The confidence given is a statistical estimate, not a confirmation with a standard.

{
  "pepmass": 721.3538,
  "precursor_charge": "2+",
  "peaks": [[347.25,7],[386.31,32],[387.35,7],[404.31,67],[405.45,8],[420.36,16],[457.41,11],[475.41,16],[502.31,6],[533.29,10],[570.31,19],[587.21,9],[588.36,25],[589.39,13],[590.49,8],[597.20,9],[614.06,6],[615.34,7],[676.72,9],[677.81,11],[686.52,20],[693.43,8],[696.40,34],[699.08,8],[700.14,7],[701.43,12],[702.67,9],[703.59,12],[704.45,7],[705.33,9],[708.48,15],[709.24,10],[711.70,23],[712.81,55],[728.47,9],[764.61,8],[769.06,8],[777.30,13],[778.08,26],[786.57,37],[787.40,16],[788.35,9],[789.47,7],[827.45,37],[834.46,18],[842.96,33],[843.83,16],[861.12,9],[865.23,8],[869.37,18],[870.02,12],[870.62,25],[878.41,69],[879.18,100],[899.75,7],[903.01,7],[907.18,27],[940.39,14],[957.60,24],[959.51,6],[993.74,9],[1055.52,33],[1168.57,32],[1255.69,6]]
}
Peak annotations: y4 (420.36), b4 (502.31), y5 (533.29), b5 (615.34), y6 (696.40), parent-H2O++ (712.81), b6-H2O (728.47), y7 (827.45), y8 (940.39), y9 (1055.52), y10 (1168.57), y11 (1255.69)
Shortlist: {"WSIDLMYIDASK": "99%"}
Molecular formula: C66H100N14O20S
Theoretical neutral mass: 1440.6959 Da
Error: -2.0 ppm
Backbone bonds with an ion: 8 of 11
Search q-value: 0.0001

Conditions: Species in the dataset: Bathymodiolus thermophilus and Bathymodiolus azoricus. Recorded for this sample: material: gill tissue. Proteolysis: trypsin. Fragment masses are of low resolution, good to about 0.5 m/z.